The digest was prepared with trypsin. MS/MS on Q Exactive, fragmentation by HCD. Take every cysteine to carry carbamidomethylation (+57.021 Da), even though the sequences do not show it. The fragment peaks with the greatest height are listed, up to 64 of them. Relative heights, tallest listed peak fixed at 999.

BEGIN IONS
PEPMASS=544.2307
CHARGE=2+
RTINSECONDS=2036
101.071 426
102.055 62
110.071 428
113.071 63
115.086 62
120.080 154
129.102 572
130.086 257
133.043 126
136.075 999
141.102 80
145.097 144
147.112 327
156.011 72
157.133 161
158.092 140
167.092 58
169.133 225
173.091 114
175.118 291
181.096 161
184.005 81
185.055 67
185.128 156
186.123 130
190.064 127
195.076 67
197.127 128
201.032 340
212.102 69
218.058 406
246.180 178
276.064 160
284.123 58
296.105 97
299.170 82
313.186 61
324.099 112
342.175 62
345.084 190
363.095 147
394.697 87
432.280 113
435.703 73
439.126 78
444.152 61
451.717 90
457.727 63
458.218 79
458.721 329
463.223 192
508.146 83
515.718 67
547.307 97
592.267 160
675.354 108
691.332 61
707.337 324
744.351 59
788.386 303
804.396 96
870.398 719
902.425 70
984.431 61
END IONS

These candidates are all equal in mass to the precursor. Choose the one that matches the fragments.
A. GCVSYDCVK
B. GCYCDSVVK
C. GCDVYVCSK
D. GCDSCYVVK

B = GCYCDSVVK. Series b and y, matched ions: 6 for A, 9 for B, 5 for C and 6 for D.

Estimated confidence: firm
Peaks accounted for: y1-H2O (129.102); y1-NH3 (130.086); Imm-C(cam) (133.043); Imm-Y (136.075); y1 (147.112); a2 (190.064); b2 (218.058); y2 (246.180); int. CDS-H2O (345.084); int. CDS (363.095); y4 (432.280); y7^2 (435.703); int. YCD (439.126); y8^2 (515.718); y5 (547.307); y6 (707.337); y7 (870.398)